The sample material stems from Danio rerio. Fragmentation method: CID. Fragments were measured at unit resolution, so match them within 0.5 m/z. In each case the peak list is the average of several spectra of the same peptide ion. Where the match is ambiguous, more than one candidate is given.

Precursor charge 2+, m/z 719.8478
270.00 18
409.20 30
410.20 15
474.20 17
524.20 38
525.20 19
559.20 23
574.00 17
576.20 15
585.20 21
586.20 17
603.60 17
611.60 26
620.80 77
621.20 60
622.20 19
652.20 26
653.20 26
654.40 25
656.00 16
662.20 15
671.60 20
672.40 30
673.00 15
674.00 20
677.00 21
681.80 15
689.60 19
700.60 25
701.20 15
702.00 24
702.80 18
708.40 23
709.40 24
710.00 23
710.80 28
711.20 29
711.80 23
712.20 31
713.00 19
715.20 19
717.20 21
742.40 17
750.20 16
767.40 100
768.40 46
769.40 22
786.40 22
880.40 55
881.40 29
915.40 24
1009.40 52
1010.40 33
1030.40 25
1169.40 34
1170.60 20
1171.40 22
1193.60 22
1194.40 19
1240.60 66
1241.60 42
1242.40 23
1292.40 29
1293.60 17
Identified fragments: 270.00 -> b3 | 409.20 -> y3 | 524.20 -> y4 | 559.20 -> b5 | 585.20 -> y9²⁺ | 620.80 -> y10²⁺ | 672.40 -> b6 | 710.80 -> p-H2O²⁺ | 767.40 -> y6 | 768.40 -> y6 M+1 | 786.40 -> b7 | 880.40 -> y7 | 881.40 -> y7 M+1 | 915.40 -> b8 | 1009.40 -> y8 | 1010.40 -> y8 M+1 | 1030.40 -> b9 | 1169.40 -> y9 | 1170.60 -> y9 M+1 | 1193.60 -> b10 | 1194.40 -> b10 M+1 | 1240.60 -> y10 | 1241.60 -> y10 M+1 | 1292.40 -> b11 | 1293.60 -> b11 M+1
Sequence: VVAC(cam)EINEDYVK
P(correct): 99%
Other contenders: none
PTMs: carbamidomethylation on C4; Formula: C62H99N15O22S; Calculated mass: 1437.6810 Da